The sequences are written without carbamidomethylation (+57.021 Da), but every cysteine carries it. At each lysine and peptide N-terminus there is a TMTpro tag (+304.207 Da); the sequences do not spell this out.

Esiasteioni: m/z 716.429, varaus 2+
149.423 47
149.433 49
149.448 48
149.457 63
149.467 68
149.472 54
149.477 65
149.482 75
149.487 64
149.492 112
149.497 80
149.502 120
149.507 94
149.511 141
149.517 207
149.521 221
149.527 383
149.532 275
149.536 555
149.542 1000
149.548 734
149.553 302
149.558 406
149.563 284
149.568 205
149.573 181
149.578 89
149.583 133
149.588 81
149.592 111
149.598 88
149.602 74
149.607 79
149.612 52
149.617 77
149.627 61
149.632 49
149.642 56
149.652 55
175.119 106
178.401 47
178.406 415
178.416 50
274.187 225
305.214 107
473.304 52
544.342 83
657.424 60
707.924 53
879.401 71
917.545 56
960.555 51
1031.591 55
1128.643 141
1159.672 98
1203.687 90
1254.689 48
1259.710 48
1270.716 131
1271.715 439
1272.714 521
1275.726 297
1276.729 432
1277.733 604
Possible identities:
  PAALTGTLEVR 0.65
Observed mass: 1430.843 Da
Peak annotations:
y1	175.119
y2	274.187
tag ion	305.214
b2	473.304
b3	544.342
b4	657.424

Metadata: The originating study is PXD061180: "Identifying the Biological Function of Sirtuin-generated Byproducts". The sample is from Homo sapiens. Conditions of this sample: strain: HCT116; material: cell lysate; extract: soluble fraction after 48-58 °C heat gradient; multiplexed treatments: water control, O-acetyl-ADP-ribose, ADP-ribose, nicotinamide, NAD, AMP (1 mM each). Protein digestion was performed with trypsin. Instrument and fragmentation method: Orbitrap Fusion Lumos, HCD.